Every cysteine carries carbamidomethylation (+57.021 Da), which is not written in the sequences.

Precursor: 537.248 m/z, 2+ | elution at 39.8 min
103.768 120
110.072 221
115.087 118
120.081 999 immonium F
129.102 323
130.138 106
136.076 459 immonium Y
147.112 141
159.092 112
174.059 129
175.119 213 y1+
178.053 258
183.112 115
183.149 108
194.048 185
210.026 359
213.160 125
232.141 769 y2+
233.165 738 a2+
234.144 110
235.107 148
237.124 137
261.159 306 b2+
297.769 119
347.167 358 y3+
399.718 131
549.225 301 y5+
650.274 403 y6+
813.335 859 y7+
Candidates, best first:
1) LFYTSDN(+0.98)GR | secure, 99%
Mods: deamidation on N7 | Theoretical neutral mass: 1072.4825 Da | Share of listed intensity explained: 64% | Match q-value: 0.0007 | Measured neutral mass: 1072.481 Da

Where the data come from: Enzymatic digestion was performed using trypsin. Precursors were fragmented using HCD; instrument: Q Exactive.